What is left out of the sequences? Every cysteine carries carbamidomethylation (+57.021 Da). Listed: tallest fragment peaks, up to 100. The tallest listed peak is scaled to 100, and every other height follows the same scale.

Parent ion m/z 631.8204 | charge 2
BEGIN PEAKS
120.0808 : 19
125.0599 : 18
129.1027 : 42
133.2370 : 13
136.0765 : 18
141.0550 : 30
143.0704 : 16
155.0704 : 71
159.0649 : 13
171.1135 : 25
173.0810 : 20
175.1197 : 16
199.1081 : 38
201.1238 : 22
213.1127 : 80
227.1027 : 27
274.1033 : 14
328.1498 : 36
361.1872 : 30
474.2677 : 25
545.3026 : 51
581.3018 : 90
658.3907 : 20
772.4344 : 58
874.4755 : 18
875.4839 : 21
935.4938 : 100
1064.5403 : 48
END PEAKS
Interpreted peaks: 136.0765 imm(Y), 171.1135 a2, 175.1197 y1, 199.1081 b2, 227.1027 int. PE, 328.1498 b3, 361.1872 y3, 474.2677 y4, 545.3026 y5, 581.3018 y10 2+, 658.3907 y6, 772.4344 y7, 935.4938 y8, 1064.5403 y9
Likeliest peptide: TPEYNIALGER
Posterior probability: 99%
Competing matches: none
PTMs: none
Error: -3.2 ppm
Share of listed intensity explained: 60%
Backbone bonds with an ion: 9 of 10
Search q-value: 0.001
Observed mass: 1261.626 Da
Specificity: one end was not made by the enzyme

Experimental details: Peptides were produced with trypsin as the protease. The peptide ions were fragmented by HCD; the mass spectrometer was LTQ Orbitrap Elite.